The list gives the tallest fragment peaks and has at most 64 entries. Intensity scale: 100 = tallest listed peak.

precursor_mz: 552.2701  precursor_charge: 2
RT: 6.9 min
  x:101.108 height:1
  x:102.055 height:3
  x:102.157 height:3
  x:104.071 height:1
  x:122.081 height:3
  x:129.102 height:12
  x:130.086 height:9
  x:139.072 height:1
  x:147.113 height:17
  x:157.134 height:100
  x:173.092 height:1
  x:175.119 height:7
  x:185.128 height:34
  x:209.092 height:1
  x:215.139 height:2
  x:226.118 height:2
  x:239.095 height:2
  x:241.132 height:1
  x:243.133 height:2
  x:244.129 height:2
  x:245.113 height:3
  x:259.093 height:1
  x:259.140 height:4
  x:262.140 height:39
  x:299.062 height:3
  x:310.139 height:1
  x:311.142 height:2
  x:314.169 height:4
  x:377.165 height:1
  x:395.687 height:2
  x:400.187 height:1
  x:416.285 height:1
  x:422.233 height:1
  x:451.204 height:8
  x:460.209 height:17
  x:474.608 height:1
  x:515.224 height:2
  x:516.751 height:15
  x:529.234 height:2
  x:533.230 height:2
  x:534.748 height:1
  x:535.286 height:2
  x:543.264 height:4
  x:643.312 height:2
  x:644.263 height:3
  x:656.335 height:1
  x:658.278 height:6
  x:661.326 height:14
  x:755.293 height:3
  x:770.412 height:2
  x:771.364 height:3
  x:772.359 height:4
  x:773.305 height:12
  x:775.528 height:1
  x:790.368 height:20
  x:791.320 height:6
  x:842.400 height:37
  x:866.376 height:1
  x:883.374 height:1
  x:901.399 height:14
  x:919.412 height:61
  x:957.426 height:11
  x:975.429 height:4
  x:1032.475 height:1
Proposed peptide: AIEEGRADDK [99%]
Formula: C44H74N14O19
Monoisotopic mass: 1102.5255 Da
Precursor error: +0.2 ppm
Backbone bonds with an ion: 8 of 9
Source protein: Glycine cleavage system P protein (AXG93_1062s1130, A0A176W5Y8)
Neutral mass: 1102.526 Da
Identified fragments: 147.113 = y1; 262.140 = y2; 377.165 = y3; 661.326 = y6; 790.368 = y7; 395.687 = y7 2+; 919.412 = y8; 460.209 = y8 2+; 516.751 = y9 2+; 185.128 = b2; 314.169 = b3; 656.335 = b6; 842.400 = b8; 957.426 = b9; 129.102 = y1-H2O; 130.086 = y1-NH3; 244.129 = y2-H2O; 245.113 = y2-NH3; 643.312 = y6-H2O; 772.359 = y7-H2O; 901.399 = y8-H2O; 451.204 = y8-H2O 2+; 157.134 = a2; 543.264 = precursor-H2O 2+; 215.139 = IE-CO internal; 243.133 = IE internal; 259.093 = EE internal; 101.108 = K immonium; 102.055 = E immonium

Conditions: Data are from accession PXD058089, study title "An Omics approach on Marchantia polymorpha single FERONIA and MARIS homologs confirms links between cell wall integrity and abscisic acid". Taxon: Marchantia polymorpha. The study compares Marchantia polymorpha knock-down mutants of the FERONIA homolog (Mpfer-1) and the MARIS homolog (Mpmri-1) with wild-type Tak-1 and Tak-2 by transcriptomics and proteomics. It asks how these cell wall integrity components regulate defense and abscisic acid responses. Experimental condition: run type: fraction series; material: thallus with rhizoids; pooled conditions: Tak-1, Tak-2, Mpfer-1, Mpmri-1; extract: strong cation exchange fractionation; fraction: SCX fraction 6. The proteins had been digested by trypsin. The instrument was Q Exactive Plus, and the fragmentation method was HCD.